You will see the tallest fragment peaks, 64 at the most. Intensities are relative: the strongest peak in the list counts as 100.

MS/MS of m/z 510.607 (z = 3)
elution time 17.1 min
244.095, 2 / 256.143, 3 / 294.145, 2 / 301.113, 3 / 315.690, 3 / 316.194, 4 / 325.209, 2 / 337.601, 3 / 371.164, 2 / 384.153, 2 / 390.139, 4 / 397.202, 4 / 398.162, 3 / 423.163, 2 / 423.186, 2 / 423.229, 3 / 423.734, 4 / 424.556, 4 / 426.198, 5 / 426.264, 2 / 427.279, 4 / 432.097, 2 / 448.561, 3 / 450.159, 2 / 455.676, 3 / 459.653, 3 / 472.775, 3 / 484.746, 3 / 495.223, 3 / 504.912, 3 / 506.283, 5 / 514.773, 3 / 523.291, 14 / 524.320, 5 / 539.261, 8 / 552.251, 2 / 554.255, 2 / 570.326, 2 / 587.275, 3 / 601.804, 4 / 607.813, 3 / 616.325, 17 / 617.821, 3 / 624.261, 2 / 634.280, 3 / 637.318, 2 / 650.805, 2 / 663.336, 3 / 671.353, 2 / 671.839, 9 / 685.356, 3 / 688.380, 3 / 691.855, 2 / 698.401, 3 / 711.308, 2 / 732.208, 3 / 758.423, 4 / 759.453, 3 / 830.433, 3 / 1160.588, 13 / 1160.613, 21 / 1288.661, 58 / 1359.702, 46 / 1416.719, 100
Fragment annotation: y5++ 315.690 | y6 758.423 | y7++ 423.229 | y8++ 472.775 | y9++ 523.291 | y10 1160.613 | y11++ 616.325 | y12 1288.661 | y13 1359.702 | y14 1416.719 | b8 685.356 | y3-NH3 427.279 | y9-NH3++ 514.773 | y11-NH3++ 607.813 | y13-H2O++ 671.353 | y13-NH3++ 671.839 | internal GAD 244.095
Peptide: LGAGADTVSQGEIRR [99%]
Modifications: none
Molecular formula: C62H108N22O23
Matched intensity: 66%
Protein match: Diaminopimelate decarboxylase (lysA, Q57AS1)
Position in protein: 74-88
Observed mass: 1528.799 Da

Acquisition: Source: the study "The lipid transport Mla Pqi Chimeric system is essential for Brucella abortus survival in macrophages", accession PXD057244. The sample under study is from Brucella abortus. Experimental condition: material: cell lysate; extract: Strep-tag affinity pull-down of MpcA (MagStrep XT beads). The sample was digested using trypsin. For these measurements the instrument was timsTOF Pro.